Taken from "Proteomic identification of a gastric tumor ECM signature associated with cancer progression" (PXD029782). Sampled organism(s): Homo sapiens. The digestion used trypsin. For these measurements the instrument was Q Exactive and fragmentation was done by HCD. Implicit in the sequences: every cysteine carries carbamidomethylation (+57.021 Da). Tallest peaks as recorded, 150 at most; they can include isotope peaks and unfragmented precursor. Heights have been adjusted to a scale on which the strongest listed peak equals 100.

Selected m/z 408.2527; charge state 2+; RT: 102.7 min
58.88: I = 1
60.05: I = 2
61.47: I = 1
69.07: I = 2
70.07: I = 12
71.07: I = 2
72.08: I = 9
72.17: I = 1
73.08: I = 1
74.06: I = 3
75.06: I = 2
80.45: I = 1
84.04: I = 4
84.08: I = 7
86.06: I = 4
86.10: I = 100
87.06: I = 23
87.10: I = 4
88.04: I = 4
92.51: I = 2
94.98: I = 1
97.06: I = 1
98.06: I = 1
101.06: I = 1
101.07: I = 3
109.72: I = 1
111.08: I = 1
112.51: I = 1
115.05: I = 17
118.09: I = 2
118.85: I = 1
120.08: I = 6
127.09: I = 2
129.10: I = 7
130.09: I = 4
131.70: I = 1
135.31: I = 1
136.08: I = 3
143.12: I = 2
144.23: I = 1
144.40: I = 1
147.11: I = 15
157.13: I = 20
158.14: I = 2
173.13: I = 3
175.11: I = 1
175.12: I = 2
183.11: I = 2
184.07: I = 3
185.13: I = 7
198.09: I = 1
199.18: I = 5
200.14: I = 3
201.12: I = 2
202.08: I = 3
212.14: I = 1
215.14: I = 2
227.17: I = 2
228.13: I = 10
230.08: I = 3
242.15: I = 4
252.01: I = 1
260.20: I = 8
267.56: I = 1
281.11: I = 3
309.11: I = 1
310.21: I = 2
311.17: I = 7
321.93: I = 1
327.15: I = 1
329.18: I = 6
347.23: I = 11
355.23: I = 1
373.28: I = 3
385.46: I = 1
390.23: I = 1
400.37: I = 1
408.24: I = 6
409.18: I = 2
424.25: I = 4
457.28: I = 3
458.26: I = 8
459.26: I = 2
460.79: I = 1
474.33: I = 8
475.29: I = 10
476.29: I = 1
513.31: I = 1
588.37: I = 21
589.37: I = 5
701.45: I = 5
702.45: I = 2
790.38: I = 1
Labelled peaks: 86.10 imm L/I; 87.06 a2; 588.37 y5; 115.05 b2; 147.11 y1; 228.13 b3; 260.20 y2; 474.33 y4; 129.10 y1-H2O; 84.08 imm K-NH3; 311.17 internal LNT-H2O; 329.18 internal LNT; 589.37 y5 iso1; 199.18 internal IL-CO; 701.45 y6; 130.09 y1-NH3; 87.10 imm L/I iso1; 373.28 y3; 200.14 a3; 74.06 imm T; 227.17 internal IL; 215.14 internal TI
Assignment: GGLNTILK
Match confidence: very strong
Modified residues: none
Elemental formula: C36H66N10O11
Precursor mass error: -0.5 ppm
Matched intensity: 57%
Species: Homo sapiens